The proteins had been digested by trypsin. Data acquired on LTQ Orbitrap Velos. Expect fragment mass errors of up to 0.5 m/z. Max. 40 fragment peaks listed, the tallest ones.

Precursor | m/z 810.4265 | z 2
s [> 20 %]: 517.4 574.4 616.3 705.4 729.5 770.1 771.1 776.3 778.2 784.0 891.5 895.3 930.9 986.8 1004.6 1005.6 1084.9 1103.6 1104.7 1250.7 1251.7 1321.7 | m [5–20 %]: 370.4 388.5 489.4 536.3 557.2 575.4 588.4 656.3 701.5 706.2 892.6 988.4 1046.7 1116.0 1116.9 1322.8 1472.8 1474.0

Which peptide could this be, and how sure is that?
AGGIAFVLDAMGEQLK
Estimated confidence: 99%
Other candidates: none in contention

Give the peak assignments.
388.5 (y3+), 574.4 (y5+), 705.4 (y6+), 776.3 (y7+), 891.5 (y8+), 1004.6 (y9+), 1103.6 (y10+), 1250.7 (y11+), 1321.7 (y12+), 616.3 (b7+), 729.5 (b8+), 1046.7 (b11+), 489.4 (a6+), 588.4 (a7+), 701.5 (a8+), 370.4 (b5+ or y3-H2O+), 517.4 (y4+ or b6+), 575.4 (y5+ isotope), 706.2 (y6+ isotope), 892.6 (y8+ isotope), 1005.6 (y9+ isotope), 1104.7 (y10+ isotope), 1251.7 (y11+ isotope), 1322.8 (y12+ isotope)

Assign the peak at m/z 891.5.
That's y8+ at m/z 891.5, in other words the last 8 residues (DAMGEQLK), charge 1+.

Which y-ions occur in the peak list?
y3, y5, y6, y7, y8, y9, y10, y11 and y12.

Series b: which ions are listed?
b7, b8 and b11.